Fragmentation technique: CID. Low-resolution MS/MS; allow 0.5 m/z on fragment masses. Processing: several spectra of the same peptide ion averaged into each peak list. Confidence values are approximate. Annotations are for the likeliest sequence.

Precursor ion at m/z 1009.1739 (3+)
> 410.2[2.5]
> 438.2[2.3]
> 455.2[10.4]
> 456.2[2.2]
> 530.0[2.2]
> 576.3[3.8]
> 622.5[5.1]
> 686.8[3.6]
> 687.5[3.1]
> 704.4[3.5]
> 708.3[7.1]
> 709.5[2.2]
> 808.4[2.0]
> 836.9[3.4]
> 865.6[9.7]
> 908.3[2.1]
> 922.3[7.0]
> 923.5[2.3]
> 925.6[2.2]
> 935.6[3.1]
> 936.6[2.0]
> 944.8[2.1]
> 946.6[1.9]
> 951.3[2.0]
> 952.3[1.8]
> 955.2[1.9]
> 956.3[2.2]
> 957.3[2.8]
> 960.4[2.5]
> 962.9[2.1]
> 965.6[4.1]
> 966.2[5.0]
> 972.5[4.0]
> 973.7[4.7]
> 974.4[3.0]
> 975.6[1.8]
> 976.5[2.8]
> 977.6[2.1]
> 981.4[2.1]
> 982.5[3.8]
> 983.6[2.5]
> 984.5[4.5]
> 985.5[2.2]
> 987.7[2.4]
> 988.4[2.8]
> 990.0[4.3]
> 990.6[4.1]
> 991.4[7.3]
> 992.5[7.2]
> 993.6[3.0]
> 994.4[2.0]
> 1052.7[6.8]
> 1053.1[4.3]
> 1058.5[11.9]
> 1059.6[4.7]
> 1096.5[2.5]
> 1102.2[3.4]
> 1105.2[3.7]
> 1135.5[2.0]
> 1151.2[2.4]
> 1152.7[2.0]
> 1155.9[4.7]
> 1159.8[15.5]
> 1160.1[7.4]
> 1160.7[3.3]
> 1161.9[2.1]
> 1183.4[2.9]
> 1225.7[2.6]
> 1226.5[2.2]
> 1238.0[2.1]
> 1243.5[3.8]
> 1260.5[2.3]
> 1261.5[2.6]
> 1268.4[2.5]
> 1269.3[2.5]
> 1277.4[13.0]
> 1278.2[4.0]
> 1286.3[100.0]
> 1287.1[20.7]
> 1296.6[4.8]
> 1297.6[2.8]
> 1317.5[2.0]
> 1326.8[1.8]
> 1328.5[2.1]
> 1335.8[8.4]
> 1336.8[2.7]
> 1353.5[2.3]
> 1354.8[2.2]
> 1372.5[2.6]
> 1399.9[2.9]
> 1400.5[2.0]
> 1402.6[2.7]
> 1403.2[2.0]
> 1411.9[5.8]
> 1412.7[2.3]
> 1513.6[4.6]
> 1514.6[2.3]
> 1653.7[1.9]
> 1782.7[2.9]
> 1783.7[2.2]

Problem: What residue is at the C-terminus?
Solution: Lysine, symbol K.

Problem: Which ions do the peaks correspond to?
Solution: [(438.2, "b5-NH3"), (455.2, "b5"), (456.2, "b5 M+1"), (576.3, "y6"), (704.4, "y7"), (708.3, "b8"), (808.4, "y17^2"), (836.9, "y18^2"), (865.6, "y19^2"), (965.6, "y21^2"), (1058.5, "y11"), (1059.6, "y11 M+1"), (1096.5, "b12"), (1159.8, "y25^2"), (1243.5, "y13"), (1277.4, "y28-H2O^2 or y28-NH3^2"), (1286.3, "y28^2"), (1296.6, "b14"), (1335.8, "y29^2"), (1653.7, "b19")]

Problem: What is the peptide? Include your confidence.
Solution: GGIQVPGVDVSSSLGGGSVEGQGPSLQSGDIGK, near certain

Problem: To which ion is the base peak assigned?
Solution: m/z 1286.3 represents y28^2, namely the last 28 residues (PGVDVSSSLGGGSVEGQGPSLQSGDIGK), charge 2+.